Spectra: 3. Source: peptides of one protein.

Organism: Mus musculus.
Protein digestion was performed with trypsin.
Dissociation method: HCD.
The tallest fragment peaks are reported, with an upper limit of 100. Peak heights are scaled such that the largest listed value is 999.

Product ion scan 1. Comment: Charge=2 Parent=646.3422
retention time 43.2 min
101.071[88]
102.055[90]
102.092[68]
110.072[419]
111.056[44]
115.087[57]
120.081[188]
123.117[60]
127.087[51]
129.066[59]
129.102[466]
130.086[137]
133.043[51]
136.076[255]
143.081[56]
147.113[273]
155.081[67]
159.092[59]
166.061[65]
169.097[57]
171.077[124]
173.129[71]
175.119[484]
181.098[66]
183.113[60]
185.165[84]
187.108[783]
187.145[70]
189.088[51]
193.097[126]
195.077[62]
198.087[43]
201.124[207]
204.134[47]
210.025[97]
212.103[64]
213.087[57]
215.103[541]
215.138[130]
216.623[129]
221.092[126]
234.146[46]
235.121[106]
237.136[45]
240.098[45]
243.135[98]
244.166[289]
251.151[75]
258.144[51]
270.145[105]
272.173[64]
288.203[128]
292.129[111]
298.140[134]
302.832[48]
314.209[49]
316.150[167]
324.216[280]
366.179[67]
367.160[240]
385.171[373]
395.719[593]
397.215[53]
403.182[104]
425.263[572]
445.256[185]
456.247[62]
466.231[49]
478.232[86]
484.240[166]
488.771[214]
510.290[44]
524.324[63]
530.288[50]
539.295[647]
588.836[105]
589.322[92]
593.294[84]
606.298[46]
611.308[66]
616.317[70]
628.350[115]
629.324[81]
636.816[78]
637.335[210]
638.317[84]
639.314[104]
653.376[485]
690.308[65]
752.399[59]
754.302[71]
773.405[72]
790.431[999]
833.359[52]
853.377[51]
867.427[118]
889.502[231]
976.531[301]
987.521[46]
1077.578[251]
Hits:
  DVTSVHLDHLR (0.99)
Peak annotations: [(110.072, "imm H"), (171.077, "int TS-H2O"), (173.129, "int VT-CO"), (175.119, "y1"), (183.113, "int VT-H2O"), (187.108, "a2"), (189.088, "int TS"), (201.124, "int VT"), (215.103, "b2"), (237.136, "int VH"), (251.151, "int HL"), (288.203, "y2"), (298.140, "b3-H2O"), (316.150, "b3"), (366.179, "int HLD"), (385.171, "b4-H2O"), (395.719, "y6^2"), (403.182, "b4"), (425.263, "y3"), (445.256, "y7^2"), (484.240, "b5-H2O"), (488.771, "y8^2"), (530.288, "y9-H2O^2"), (539.295, "y9^2"), (588.836, "y10^2"), (637.335, "parent-H2O^2"), (639.314, "b6"), (653.376, "y5"), (752.399, "b7"), (773.405, "y6-NH3"), (790.431, "y6"), (867.427, "b8"), (889.502, "y7"), (976.531, "y8"), (1077.578, "y9")]

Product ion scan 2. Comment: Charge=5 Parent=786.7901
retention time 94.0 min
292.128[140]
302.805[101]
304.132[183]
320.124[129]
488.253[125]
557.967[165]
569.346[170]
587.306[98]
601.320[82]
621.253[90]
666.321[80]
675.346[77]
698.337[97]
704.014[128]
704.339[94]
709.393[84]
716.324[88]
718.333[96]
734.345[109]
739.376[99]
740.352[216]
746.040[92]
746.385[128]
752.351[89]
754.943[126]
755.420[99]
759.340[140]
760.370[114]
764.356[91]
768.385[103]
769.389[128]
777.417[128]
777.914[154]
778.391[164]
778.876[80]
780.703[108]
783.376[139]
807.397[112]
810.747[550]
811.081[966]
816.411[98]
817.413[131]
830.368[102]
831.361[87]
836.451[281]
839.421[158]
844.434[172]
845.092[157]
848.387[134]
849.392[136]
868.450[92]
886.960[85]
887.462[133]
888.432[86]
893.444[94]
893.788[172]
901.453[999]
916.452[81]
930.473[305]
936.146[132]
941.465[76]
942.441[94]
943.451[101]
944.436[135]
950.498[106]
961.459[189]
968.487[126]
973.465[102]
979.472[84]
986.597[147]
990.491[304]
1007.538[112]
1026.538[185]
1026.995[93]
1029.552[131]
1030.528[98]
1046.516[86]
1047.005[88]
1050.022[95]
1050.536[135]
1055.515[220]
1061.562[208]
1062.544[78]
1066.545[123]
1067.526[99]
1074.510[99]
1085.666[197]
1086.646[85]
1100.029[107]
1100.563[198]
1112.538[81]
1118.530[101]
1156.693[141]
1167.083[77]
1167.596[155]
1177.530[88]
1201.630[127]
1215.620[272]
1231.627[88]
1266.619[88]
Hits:
  GFDTEALNIYQFTPPHYYTPPYLTAKPEVTYHR (0.99)
Peak annotations: [(292.128, "a3"), (320.124, "b3"), (557.967, "y14^3"), (601.320, "y10^2"), (621.253, "b6"), (675.346, "y5"), (716.324, "b7-H2O"), (734.345, "b7"), (746.040, "y18^3"), (778.391, "y19^3"), (783.376, "parent-NH3^5"), (810.747, "y20^3"), (811.081, "y20^3 M+1"), (830.368, "b8-H2O"), (831.361, "b8-NH3"), (836.451, "y14^2"), (844.434, "y21^3"), (848.387, "b8"), (849.392, "b8 M+1"), (886.960, "y15^2"), (887.462, "y15^2 M+1"), (893.444, "y22^3"), (901.453, "y7"), (916.452, "b16^2"), (936.146, "y23^3"), (943.451, "b9-H2O"), (944.436, "b9-NH3"), (961.459, "b9"), (968.487, "y16^2"), (990.491, "y24^3"), (1029.552, "y8"), (1050.022, "y17^2"), (1100.563, "y9"), (1167.083, "y19^2"), (1201.630, "y10"), (1215.620, "y20^2")]

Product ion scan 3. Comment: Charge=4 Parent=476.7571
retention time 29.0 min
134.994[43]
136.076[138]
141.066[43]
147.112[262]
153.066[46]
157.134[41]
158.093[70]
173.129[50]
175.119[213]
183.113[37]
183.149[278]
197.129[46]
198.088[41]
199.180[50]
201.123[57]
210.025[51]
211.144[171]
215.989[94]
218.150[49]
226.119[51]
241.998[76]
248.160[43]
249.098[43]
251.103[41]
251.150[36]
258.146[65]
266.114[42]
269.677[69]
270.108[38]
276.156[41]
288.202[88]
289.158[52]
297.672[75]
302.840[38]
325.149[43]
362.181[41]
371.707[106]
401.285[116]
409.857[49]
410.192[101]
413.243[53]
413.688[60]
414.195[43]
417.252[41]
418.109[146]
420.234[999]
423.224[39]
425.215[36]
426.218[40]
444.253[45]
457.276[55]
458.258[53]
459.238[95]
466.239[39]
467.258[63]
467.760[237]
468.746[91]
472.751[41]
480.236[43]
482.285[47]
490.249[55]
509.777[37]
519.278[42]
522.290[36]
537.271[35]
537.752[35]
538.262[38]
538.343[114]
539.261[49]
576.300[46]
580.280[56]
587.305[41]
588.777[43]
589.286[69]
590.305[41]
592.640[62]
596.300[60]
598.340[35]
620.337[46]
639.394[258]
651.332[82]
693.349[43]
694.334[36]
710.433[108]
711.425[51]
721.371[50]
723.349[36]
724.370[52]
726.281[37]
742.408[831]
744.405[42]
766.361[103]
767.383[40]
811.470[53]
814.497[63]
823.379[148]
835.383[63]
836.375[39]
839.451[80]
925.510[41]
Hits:
  KASGLHAADQNTATHLIR (0.99)
Peak annotations: [(158.093, "y1-NH3"), (175.119, "y1"), (183.113, "b2-NH3"), (258.146, "int SGL"), (269.677, "y4^2"), (288.202, "y2"), (289.158, "b6-NH3^2"), (297.672, "b6^2"), (401.285, "y3"), (426.218, "b9^2"), (457.276, "b5"), (490.249, "b10^2"), (538.262, "b11-H2O^2"), (538.343, "y4"), (576.300, "y10-NH3^2"), (589.286, "b12-NH3^2"), (592.640, "y17^3"), (639.394, "y5"), (710.433, "y6"), (724.370, "y13^2"), (811.470, "y7"), (925.510, "y8")]

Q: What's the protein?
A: [Pyruvate dehydrogenase [acetyl-transferring]]-phosphatase 2, mitochondrial (Pdp2, Q504M2).

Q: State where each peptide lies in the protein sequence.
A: DVTSVHLDHLR (203-213), GFDTEALNIYQFTPPHYYTPPYLTAKPEVTYHR (370-402), KASGLHAADQNTATHLIR (462-479).

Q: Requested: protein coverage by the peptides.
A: 62 of its 532 residues (12%).